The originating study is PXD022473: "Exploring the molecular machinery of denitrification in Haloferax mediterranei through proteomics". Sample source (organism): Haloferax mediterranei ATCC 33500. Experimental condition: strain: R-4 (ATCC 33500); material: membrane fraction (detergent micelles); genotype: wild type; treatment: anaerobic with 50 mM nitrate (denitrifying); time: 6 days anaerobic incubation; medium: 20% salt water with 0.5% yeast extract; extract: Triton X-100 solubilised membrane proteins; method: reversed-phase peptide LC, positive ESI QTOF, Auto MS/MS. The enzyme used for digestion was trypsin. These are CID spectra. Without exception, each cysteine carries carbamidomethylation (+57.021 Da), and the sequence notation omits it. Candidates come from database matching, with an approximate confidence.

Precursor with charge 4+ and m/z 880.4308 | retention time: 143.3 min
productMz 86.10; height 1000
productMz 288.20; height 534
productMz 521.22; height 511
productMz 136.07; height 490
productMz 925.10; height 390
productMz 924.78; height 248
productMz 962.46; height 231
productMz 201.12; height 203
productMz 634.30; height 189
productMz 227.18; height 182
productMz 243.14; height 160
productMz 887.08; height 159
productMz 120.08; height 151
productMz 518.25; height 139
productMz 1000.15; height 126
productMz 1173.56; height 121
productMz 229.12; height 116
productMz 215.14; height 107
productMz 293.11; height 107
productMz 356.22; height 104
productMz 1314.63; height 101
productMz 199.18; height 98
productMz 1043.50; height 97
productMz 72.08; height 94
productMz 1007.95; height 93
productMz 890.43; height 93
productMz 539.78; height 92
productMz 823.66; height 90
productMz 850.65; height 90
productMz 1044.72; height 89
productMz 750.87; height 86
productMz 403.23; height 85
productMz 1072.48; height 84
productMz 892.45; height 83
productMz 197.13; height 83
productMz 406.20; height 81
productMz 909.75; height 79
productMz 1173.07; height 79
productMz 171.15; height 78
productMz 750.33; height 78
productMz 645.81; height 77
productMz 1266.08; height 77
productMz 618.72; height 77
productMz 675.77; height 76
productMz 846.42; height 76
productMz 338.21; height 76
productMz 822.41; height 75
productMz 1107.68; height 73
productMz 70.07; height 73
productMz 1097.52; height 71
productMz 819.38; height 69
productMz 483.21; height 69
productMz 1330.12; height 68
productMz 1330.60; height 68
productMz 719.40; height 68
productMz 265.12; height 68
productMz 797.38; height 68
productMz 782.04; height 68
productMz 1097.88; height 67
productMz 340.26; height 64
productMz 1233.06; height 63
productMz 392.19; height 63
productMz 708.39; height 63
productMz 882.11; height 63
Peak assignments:
288.20  y2 +IR
403.23  y3 +D
518.25  y4 +D
892.45  y7 +FNI
750.33  y12++
1330.12  y23++
229.12  b2 +LD
392.19  b3 +Y
521.22  b4 +E
634.30  b5 +I
201.12  a2
215.14  EI-CO internal
227.18  IL internal
243.14  EI internal
265.12  YE-CO internal
293.11  YE internal
338.21  EIL-H2O internal
356.22  EIL internal
406.20  YEI internal
70.07  imm(P)
72.08  imm(V)
86.10  imm(L/I)
120.08  imm(F)
136.07  imm(Y)
Ranked matches:
1. LDYEILLEADPDVLLVLGPMTDYFNIDDIR with a calcium ion in place of two protons (+37.947 Da); the site is not settled (40%)
2. other (60%)
Observed mass: 3517.694 Da